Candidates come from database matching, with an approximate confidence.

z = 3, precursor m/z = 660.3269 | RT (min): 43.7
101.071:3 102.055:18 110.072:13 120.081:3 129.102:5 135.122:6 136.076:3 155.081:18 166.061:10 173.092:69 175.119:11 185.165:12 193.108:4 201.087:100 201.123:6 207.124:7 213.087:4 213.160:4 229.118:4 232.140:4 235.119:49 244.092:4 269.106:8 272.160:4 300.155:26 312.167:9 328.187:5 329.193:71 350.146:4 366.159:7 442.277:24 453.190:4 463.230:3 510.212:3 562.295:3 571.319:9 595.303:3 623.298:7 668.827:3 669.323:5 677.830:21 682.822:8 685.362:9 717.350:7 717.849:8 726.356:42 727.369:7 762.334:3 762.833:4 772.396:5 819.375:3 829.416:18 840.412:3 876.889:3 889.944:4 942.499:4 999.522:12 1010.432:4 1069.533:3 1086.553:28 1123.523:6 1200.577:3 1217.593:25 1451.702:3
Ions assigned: {"y1 +R": 175.119, "y2 +G": 232.140, "y3 +P": 329.193, "y4 +I": 442.277, "y5 +E": 571.319, "y6 +N": 685.362, "y7 +S": 772.396, "y8 +G": 829.416, "y9 +L": 942.499, "y10 +G": 999.522, "y11 +S": 1086.553, "y12 +M": 1217.593, "y13++ +H": 677.830, "y14 +P": 1451.702, "y14++": 726.356, "y16++ +ID": 840.412, "y17++ +V": 889.944, "b2 +AE": 201.087, "b3 +V": 300.155, "y3-NH3": 312.167, "y11-NH3": 1069.533, "y12-NH3": 1200.577, "y13-H2O++": 668.827, "y13-NH3++": 669.323, "y14-H2O++": 717.350, "y14-NH3++": 717.849, "a2": 173.092, "a3": 272.160, "internal PG": 155.081, "internal VI-CO": 185.165, "internal EV-CO": 201.123, "internal PH-CO": 207.124, "internal DP": 213.087, "internal VI": 213.160, "internal EV": 229.118, "internal PH": 235.119, "internal NE": 244.092, "internal HM": 269.106, "internal VID": 328.187, "internal DPH": 350.146, "internal PHM": 366.159, "internal PHMS": 453.190, "internal IDPH": 463.230, "internal PHMSG": 510.212, "internal PHMSGL": 623.298, "immonium E": 102.055, "immonium H": 110.072}
Call: AEVIDPHMSGLGSNEIPGR (0.99)
Modifications: none
Molecular formula: C83H135N25O29S
Theoretical neutral mass: 1977.9578 Da
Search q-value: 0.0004
Taxon: Mus musculus
Precursor neutral mass: 1977.959 Da

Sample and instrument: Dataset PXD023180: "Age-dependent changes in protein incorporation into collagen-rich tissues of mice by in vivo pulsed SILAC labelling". Biological source: Mus musculus. Sample conditions: treatment: pulsed SILAC heavy lysine diet. Cleaved with trypsin. These are HCD spectra.